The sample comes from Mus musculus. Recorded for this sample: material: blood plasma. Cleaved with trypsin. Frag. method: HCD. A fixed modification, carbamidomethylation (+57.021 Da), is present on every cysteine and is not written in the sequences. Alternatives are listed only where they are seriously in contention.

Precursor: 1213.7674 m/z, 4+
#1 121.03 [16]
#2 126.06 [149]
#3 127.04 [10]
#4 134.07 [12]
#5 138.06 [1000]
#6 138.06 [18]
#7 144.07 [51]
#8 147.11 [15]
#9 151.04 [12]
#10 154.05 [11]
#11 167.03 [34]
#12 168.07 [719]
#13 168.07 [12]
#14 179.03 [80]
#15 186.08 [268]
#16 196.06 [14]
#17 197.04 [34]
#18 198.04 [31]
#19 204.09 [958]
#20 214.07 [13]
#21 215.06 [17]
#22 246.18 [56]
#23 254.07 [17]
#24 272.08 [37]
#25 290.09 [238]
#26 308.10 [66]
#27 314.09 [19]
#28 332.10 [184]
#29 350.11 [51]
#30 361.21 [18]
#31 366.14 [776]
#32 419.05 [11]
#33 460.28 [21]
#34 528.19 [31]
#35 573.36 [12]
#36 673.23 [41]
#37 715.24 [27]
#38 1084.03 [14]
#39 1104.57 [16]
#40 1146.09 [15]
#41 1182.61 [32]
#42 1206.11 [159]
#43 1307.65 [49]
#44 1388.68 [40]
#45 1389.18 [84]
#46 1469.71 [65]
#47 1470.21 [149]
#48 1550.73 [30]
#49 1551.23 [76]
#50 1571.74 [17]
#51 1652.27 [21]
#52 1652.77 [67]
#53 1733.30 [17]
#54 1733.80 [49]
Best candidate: IN[Glycan:HexNAc6Hex5NeuGc2]VSYTGERPSSNMVIVDVK via the M+1 peak, 90%
Modifications: an N-glycan of composition HexNAc6Hex5NeuGc2 on N2
Elemental formula: C195H320N34O105S
Monoisotopic mass: 4850.0466 Da
Intensity explained: 82%
Cleavages seen: 5 of 19
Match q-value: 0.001
Order not shown by the fragments: I1-V15
Fragment annotation: 147.11 = y1 +K, 246.18 = y2 +V, 361.21 = y3 +D, 460.28 = y4 +V, 573.36 = y5 +I, 138.06 = HexNAc fragment oxonium, 144.07 = HexNAc fragment oxonium, 168.07 = HexNAc-2H2O oxonium, 186.08 = HexNAc-H2O oxonium, 204.09 = HexNAc oxonium, 290.09 = NeuGc-H2O oxonium, 308.10 = NeuGc oxonium, 366.14 = HexHexNAc oxonium, 528.19 = Hex2HexNAc oxonium, 1104.57 = Y0++, 1206.11 = Y1++, 1307.65 = Y2++, 1388.68 = Y3++, 1469.71 = Y4++, 1550.73 = Y5++, 1389.18 = Y3++ M+1, 1470.21 = Y4++ M+1, 1551.23 = Y5++ M+1